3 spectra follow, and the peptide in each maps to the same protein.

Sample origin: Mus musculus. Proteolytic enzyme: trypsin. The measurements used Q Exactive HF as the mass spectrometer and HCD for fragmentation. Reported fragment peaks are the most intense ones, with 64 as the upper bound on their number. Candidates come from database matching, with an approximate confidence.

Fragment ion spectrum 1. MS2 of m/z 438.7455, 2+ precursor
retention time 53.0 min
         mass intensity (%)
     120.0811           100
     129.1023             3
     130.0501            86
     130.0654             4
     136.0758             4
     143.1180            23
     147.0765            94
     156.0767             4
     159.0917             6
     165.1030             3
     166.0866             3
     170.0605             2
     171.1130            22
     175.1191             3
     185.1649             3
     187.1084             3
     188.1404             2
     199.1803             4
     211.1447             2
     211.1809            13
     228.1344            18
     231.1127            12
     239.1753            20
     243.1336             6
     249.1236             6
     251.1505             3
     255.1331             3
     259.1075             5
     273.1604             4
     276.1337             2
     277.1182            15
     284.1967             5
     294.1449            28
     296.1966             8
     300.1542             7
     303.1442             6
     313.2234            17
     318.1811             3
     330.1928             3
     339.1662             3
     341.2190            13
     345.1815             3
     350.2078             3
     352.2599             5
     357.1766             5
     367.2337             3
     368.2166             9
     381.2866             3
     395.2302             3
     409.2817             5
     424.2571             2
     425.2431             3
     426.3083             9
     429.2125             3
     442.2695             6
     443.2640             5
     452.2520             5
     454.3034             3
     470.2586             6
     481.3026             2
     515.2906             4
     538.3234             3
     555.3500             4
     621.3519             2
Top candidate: LGLGLEFQ
Assignment confidence: firm
Ions assigned:
ion	m/z
y1	147.0765
y2	294.1449
b2	171.1130
b3	284.1967
b4	341.2190
b5	454.3034
y1-NH3	130.0501
y2-H2O	276.1337
y2-NH3	277.1182
a2	143.1180
a4	313.2234
a5	426.3083
internal GLG	228.1344
internal LE	243.1336
internal GLE	300.1542
immonium F	120.0811

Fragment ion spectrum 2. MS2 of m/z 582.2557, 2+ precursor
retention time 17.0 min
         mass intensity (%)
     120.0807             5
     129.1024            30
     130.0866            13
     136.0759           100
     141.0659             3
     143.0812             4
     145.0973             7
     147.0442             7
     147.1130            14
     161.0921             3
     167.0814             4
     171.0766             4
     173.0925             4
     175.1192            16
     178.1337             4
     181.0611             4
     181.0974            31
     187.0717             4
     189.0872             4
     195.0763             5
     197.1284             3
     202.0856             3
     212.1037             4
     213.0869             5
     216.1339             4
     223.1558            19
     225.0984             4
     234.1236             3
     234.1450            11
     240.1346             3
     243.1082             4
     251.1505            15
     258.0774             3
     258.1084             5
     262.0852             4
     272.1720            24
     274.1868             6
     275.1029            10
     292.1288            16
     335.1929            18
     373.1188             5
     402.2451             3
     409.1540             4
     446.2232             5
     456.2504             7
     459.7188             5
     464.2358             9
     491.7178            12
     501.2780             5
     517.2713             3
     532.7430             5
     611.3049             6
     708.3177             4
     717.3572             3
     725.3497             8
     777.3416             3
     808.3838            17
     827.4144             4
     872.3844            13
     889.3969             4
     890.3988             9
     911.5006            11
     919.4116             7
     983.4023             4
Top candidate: YQM[Oxidation]NFETSK
Assignment confidence: firm
Ions assigned:
ion	m/z
y1	147.1130
y2	234.1450
y3	335.1929
y4	464.2358
y5	611.3049
y6	725.3497
y7	872.3844
b2	292.1288
y1-H2O	129.1024
y1-NH3	130.0866
y2-H2O	216.1339
y4-H2O	446.2232
y6-NH3	708.3177
y7-CH4SO	808.3838
y8-H2O++	491.7178
b2-NH3	275.1029
internal TS-CO	161.0921
internal TS-H2O	171.0766
internal TS	189.0872
internal M[Oxidation]N	262.0852
internal M[Oxidation]NF	409.1540
immonium F	120.0807
immonium Y	136.0759

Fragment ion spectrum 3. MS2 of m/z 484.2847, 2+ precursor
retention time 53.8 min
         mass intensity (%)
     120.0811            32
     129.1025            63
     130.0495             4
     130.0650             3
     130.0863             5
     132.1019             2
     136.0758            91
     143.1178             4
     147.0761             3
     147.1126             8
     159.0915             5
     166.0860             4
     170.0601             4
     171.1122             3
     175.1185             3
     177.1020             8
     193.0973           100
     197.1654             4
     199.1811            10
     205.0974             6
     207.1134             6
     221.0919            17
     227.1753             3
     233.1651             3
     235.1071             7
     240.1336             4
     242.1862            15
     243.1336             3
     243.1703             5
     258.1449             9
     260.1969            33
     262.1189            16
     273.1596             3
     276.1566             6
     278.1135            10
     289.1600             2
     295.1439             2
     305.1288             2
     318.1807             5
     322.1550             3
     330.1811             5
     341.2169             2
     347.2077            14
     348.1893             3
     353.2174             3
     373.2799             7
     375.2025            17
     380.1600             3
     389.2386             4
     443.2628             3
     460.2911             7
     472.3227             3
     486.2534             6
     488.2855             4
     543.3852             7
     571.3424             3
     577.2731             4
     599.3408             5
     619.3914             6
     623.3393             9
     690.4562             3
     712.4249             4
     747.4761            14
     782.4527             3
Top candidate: GYGFGLIKL
Assignment confidence: firm
Ions assigned:
ion	m/z
y1	132.1019
y2	260.1969
y3	373.2799
y5	543.3852
y6	690.4562
y7	747.4761
b2	221.0919
b3	278.1135
y2-H2O	242.1862
y2-NH3	243.1703
b6-H2O	577.2731
a2	193.0973
internal GL-CO	143.1178
internal GL	171.1122
internal GF-CO	177.1020
internal LI-CO	199.1811
internal GF	205.0974
internal LI	227.1753
internal GFG	262.1189
internal FGL	318.1807
internal GFGL	375.2025
immonium F	120.0811
immonium Y	136.0758

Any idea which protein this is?
Non-selective voltage-gated ion channel VDAC1 (Vdac1, Q60932).

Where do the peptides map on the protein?
GYGFGLIKL (34-42), YQMNFETSK (166-174), LGLGLEFQ (288-295).

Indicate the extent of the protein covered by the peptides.
Coverage by residue: 26 of 296 (9%).